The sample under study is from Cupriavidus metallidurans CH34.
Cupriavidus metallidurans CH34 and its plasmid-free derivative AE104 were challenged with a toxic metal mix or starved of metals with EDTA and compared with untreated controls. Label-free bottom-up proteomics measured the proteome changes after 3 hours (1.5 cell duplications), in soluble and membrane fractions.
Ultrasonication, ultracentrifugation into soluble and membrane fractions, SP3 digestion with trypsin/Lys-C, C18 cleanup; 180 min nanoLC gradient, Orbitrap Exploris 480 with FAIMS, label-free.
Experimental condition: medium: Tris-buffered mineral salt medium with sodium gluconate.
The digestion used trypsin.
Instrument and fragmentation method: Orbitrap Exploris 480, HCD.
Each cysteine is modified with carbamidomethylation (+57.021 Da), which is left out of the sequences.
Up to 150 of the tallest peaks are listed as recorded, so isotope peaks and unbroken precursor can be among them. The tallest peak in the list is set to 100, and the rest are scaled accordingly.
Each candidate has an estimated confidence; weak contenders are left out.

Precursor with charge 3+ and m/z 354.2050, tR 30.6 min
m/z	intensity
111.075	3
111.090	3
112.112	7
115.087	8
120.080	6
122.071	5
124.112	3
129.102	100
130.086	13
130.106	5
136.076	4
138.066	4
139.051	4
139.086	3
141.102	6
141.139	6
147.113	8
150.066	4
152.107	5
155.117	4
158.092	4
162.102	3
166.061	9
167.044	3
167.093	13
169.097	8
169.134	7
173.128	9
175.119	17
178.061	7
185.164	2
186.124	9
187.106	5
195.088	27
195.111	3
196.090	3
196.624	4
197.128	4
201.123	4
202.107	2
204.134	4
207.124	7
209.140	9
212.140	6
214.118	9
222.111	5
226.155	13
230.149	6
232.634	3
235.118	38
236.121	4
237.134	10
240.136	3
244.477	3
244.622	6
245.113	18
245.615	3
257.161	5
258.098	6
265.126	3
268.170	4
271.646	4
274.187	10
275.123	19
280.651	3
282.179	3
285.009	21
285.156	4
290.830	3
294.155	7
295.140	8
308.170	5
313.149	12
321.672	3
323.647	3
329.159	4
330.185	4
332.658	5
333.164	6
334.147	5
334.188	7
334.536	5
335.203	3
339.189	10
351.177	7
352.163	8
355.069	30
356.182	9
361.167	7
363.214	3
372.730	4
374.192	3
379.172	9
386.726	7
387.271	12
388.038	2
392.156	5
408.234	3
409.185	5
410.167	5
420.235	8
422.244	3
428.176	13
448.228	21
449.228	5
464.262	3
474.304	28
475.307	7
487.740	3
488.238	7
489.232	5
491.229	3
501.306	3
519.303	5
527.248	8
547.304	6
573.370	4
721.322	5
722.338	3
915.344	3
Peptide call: HHVNVSLVR 0.99
Precursor mass error: -0.6 ppm | Matched intensity: 16% | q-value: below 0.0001 | Species: Cupriavidus metallidurans | Precursor neutral mass: 1059.593 Da
Peak labels: 138.066 -> b2^2, 158.092 -> y1-NH3, 175.119 -> y1, 244.622 -> b4^2, 257.161 -> y2-NH3, 274.187 -> y2, 275.123 -> b2, 294.155 -> b5^2, 329.159 -> b6-NH3^2, 335.203 -> y6-H2O^2, 356.182 -> b3-H2O, 374.192 -> b3, 387.271 -> y3, 474.304 -> y4, 475.307 -> y4 M+1, 488.238 -> b4, 573.370 -> y5